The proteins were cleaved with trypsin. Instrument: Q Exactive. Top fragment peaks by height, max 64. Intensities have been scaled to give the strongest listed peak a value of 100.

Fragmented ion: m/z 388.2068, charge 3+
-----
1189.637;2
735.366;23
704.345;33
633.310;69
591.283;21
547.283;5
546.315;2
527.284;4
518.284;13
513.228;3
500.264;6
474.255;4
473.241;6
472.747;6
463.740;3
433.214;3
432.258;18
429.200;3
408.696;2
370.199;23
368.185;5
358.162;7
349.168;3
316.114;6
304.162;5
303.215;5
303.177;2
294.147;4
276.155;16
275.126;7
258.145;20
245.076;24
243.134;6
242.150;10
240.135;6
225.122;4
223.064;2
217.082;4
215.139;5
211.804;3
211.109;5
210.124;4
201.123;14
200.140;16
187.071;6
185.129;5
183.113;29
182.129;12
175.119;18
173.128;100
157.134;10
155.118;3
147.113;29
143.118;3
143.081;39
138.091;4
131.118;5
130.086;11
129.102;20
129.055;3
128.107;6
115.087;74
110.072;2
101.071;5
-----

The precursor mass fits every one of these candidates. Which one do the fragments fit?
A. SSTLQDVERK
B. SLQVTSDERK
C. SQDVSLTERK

B, which is SLQVTSDERK. Matched b and y ions: 3 for A, 7 for B and 4 for C.

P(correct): 99%
Peak labels:
173.128 a2
147.113 y1
183.113 b2-H2O
735.366 y6
129.102 y1-H2O
432.258 y3
201.123 b2
130.086 y1-NH3
472.747 y8-H2O++
547.283 y4
368.185 y6++
101.071 Q immonium
303.215 y2